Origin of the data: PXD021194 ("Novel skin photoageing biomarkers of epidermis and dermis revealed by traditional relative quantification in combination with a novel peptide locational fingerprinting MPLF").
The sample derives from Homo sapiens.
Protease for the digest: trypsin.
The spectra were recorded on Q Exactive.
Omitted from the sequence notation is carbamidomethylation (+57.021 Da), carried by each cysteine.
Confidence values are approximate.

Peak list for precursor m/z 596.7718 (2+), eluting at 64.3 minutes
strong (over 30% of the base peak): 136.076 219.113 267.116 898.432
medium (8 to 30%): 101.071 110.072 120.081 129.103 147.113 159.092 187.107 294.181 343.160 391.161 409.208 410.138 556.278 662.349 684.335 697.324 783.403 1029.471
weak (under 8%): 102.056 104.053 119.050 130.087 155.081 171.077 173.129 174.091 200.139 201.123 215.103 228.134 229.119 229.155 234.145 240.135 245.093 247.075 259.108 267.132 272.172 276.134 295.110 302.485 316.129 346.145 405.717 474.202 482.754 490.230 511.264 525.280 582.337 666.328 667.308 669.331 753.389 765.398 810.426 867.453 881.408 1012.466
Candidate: YMDVQFDFK
Confidence: near certain, 99%
PTMs: none; Molecular formula: C56H77N11O16S; Monoisotopic mass: 1191.5270 Da; Mass error: +1.7 ppm; Bond coverage: 8 of 8; Protein match: Unconventional myosin-Ic (MYO1C, O00159); Residues: 201-209; Precursor neutral mass: 1191.529 Da; Residues the ladder does not order: none
Matched peaks:
- 147.113: y1
- 294.181: y2
- 409.208: y3
- 556.278: y4
- 684.335: y5
- 783.403: y6
- 898.432: y7
- 1029.471: y8
- 295.110: b2
- 410.138: b3
- 129.103: y1-H2O
- 130.087: y1-NH3
- 666.328: y5-H2O
- 667.308: y5-NH3
- 765.398: y6-H2O
- 881.408: y7-NH3
- 267.116: a2
- 187.107: internal DV-CO
- 200.139: internal VQ-CO
- 215.103: internal DV
- 228.134: internal VQ
- 247.075: internal MD
- 276.134: internal QF
- 343.160: internal DVQ
- 346.145: internal MDV
- 391.161: internal QFD
- 474.202: internal MDVQ
- 490.230: internal DVQF
- 101.071: immonium Q
- 104.053: immonium M
- 120.081: immonium F
- 136.076: immonium Y